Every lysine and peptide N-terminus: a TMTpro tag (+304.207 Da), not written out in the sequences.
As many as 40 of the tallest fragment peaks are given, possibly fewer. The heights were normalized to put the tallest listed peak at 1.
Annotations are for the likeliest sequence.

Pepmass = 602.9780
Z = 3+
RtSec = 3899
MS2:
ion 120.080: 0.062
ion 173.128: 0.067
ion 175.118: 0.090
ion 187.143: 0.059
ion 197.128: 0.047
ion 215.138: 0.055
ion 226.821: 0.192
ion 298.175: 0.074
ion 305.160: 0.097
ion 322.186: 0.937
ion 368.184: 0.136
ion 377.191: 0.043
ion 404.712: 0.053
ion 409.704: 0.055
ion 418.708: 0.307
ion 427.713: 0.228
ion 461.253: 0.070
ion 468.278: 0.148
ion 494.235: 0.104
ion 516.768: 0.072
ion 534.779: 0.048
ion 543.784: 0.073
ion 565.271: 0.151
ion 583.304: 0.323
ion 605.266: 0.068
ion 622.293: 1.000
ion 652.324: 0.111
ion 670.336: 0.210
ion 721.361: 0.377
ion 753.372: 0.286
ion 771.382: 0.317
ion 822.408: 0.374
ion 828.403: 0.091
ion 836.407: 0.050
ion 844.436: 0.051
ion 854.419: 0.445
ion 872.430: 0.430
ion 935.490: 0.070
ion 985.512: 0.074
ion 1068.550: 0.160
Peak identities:
y1 175.118
y2 322.186
y4 494.235
y5 565.271
y6 622.293
y7 721.361
y8 822.408
y9 935.490
b1 468.278
b2 583.304
b3 670.336
b4 771.382
b5 872.430
b6 985.512
y2-17 305.160
y6-17 605.266
b3-18 652.324
b4-18 753.372
b5-18 854.419
b7-18 1068.550
a5 844.436
int. TL-28 187.143
int. TL-18 197.128
int. TL 215.138
imm F 120.080
Top candidate: YDSTTLTVGAGDFR
Estimated confidence: high
Other possibilities: none
Formula: C73[13C]7H124N18[15N]2O27 | Calculated monoisotopic mass: 1805.9120 Da | Precursor error: +0.1 ppm | Bonds covered: 12 of 13 | Precursor neutral mass: 1805.912 Da

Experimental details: Peptides were produced with trypsin as the protease. Measurements were performed with Orbitrap Fusion Lumos as the instrument.